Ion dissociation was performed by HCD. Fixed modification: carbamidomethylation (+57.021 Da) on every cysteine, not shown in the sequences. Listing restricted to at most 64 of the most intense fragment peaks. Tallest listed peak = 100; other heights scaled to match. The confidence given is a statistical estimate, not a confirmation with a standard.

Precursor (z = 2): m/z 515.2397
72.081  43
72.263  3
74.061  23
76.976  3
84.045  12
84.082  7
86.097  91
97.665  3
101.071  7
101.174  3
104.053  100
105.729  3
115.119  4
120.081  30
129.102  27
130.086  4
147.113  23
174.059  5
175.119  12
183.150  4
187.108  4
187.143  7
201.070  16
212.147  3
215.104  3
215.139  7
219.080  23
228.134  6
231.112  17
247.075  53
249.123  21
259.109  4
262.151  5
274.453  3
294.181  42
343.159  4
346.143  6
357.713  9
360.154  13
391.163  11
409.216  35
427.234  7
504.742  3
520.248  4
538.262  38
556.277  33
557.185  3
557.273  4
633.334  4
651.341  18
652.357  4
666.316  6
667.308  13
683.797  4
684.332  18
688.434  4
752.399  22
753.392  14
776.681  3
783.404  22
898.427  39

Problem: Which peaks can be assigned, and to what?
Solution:
- 147.113: y_1
- 294.181: y_2
- 556.277: y_4
- 684.332: y_5
- 783.404: y_6
- 898.427: y_7
- 247.075: b_2
- 346.143: b_3
- 129.102: y_1-H2O
- 130.086: y_1-NH3
- 538.262: y_4-H2O
- 667.308: y_5-NH3
- 219.080: a_2
- 187.108: internal DV-CO
- 215.104: internal DV
- 228.134: internal VQ
- 343.159: internal DVQ
- 391.163: internal QFD
- 72.081: immonium V
- 84.045: immonium Q-NH3
- 84.082: immonium K-NH3
- 101.071: immonium Q
- 104.053: immonium M
- 120.081: immonium F

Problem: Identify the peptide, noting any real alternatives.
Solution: MDVQFDFK (confidence 0.99)

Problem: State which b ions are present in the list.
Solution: b2 and b3.

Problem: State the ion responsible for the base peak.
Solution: The ion observed at m/z 104.053 is immonium M. It represents the immonium ion of methionine.

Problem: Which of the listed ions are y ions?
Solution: y1, y2, y4, y5, y6 and y7.

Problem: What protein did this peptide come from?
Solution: Unconventional myosin-Ic (MYO1C, O00159), residues 202 to 209.